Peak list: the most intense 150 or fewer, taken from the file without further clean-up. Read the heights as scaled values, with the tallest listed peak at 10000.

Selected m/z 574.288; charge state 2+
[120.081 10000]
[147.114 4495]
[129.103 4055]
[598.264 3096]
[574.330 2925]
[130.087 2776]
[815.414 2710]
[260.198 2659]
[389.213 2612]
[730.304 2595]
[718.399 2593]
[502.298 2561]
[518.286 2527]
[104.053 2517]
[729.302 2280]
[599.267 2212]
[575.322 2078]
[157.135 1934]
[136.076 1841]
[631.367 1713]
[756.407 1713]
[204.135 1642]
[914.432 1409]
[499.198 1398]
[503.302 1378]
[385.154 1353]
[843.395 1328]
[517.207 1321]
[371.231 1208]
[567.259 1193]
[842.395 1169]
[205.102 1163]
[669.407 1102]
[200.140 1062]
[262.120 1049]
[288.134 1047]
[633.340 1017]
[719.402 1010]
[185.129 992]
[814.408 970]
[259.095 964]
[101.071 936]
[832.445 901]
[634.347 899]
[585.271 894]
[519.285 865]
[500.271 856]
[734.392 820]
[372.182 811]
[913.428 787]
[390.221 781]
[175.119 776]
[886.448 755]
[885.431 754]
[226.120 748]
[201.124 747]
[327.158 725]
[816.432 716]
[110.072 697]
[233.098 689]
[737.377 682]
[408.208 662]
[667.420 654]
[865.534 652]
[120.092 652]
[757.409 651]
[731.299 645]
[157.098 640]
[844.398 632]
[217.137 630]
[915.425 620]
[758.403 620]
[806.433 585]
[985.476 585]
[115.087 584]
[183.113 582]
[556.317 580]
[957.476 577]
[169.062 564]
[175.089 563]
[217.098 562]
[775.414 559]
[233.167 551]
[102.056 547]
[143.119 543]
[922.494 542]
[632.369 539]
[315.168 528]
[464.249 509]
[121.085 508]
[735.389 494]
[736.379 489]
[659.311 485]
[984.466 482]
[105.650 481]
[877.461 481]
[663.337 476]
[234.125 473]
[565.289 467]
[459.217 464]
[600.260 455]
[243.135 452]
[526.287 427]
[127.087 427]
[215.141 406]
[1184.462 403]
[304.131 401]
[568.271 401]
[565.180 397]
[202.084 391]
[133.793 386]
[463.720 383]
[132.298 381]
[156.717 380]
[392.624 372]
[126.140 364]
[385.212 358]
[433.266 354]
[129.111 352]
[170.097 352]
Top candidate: (-17.03)-QGFNSIEELK
Estimated probability: 99%
Other contenders: none
Calculated mass: 1146.5557 Da
Bonds covered: 7 of 9
Protein match: Protein ATP11, mitochondrial (ATP11, P32453)
Location: 54-63
Organism: Saccharomyces cerevisiae
Ion assignments: Imm-Q = 101.071; Imm-E = 102.056; Imm-F = 120.081; Imm-F isotope = 121.085; y1-H2O = 129.103; y1-NH3 = 130.087; y1 = 147.114; b2 = 169.062; y2 = 260.198; a3 = 288.134; int(NSI) = 315.168; y3-H2O = 371.231; b5-H2O = 499.198; y4-H2O = 500.271; b5 = 517.207; y4 = 518.286; y4 isotope = 519.285; p-H2O²⁺ = 565.289; y5 = 631.367; y5 isotope = 632.369; y6 = 718.399; y6 isotope = 719.402; y7-NH3 = 815.414; y7 = 832.445
Probably co-isolated: YRYDMLAATMLGQGK, charge 3, m/z 573.29; its peaks: y2 = 204.135; y5 = 502.298; b4 = 598.264; y6 = 633.340; b5 = 729.302; y7 = 734.392; b6 = 842.395; b7 = 913.428; b8 = 984.466

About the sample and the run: Derived from Saccharomyces cerevisiae. The proteins were cleaved with trypsin. The data were collected using HCD fragmentation.